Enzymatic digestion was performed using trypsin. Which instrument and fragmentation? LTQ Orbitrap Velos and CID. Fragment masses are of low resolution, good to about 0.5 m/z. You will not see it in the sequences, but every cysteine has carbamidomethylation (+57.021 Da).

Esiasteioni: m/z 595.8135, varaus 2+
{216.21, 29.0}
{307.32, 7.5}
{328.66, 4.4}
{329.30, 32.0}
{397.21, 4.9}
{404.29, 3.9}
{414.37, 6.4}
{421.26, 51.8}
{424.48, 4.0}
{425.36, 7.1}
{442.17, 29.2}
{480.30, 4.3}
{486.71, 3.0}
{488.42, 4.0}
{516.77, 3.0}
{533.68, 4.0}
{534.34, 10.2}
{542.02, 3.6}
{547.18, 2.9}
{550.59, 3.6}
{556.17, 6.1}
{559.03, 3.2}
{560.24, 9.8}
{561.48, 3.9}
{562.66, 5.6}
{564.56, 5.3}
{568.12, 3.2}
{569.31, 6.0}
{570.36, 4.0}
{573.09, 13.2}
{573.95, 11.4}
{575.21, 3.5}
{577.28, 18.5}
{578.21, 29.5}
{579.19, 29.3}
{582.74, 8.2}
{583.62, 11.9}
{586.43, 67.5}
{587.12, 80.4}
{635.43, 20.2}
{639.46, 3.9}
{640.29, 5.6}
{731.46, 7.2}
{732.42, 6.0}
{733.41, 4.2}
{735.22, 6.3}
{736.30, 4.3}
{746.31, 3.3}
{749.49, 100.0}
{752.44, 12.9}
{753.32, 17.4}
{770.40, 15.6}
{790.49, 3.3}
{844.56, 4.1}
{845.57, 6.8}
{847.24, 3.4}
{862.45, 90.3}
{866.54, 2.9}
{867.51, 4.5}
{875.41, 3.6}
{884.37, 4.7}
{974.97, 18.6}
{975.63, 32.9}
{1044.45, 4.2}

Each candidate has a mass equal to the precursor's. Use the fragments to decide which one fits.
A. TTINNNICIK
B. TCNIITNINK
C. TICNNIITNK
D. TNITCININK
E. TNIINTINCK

E.

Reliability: 99%
Peak assignments: 749.49 -> y6; 862.45 -> y7; 587.12 -> p-H2O^2; 421.26 -> y3; 975.63 -> y8; 329.30 -> b3; 442.17 -> b4; 216.21 -> b2; 635.43 -> y5; 770.40 -> b7; 752.44 -> b7-H2O; 534.34 -> y4; 307.32 -> y2; 731.46 -> y6-H2O; 425.36 -> b4-NH3; 845.57 -> y7-NH3; 414.37 -> a4; 867.51 -> b8-NH3; 844.56 -> y7-H2O; 488.42 -> y8^2; 424.48 -> b4-H2O; 639.46 -> b6-H2O; 404.29 -> y3-NH3; 866.54 -> b8-H2O